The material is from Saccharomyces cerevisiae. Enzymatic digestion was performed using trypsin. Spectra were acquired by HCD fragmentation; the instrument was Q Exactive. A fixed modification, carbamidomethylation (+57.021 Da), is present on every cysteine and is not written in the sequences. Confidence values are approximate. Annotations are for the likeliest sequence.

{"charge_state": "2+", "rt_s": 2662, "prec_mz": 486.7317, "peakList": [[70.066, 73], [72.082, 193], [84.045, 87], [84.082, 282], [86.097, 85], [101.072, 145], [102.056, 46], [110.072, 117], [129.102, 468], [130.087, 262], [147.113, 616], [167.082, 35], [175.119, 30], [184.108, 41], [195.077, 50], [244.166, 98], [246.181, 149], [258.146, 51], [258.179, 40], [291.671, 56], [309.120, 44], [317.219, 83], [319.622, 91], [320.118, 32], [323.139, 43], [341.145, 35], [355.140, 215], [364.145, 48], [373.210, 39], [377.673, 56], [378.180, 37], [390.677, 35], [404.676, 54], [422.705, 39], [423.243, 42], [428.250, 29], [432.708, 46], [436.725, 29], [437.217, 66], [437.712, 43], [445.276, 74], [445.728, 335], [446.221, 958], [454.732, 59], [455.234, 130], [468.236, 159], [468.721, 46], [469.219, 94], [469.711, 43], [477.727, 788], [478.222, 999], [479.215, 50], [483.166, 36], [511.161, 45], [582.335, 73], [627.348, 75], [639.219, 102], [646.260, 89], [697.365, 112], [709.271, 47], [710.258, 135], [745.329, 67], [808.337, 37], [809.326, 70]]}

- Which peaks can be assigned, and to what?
  147.113 y1, 246.181 y2, 317.219 y3, 445.276 y4, 582.335 y5, 291.671 y5^2, 697.365 y6, 422.705 y7^2, 364.145 b6^2, 129.102 y1-H2O, 130.087 y1-NH3, 428.250 y4-NH3, 511.161 b4-NH3, 639.219 b5-NH3, 319.622 b5-H2O^2, 709.271 b6-H2O, 710.258 b6-NH3, 355.140 b6-H2O^2, 808.337 b7-H2O, 809.326 b7-NH3, 404.676 b7-H2O^2, 101.072 a1, 454.732 prec-CH4SO^2, 477.727 prec-H2O^2, 478.222 prec-NH3^2, 72.082 imm. V, 84.045 imm. Q-NH3, 84.082 imm. K-NH3, 110.072 imm. H

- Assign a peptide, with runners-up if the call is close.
  QM(ox)DHQAVK (prob. 0.99)

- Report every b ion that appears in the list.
  b6.

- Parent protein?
  5'-3' exoribonuclease 1 (XRN1, P22147), residues 973 to 980.

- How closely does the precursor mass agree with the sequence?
  From the calculated m/z, 486.7320, an error of -0.6 ppm follows.

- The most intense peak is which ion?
  mz=478.222; ion=prec-NH3^2; description=the whole peptide after loss of ammonia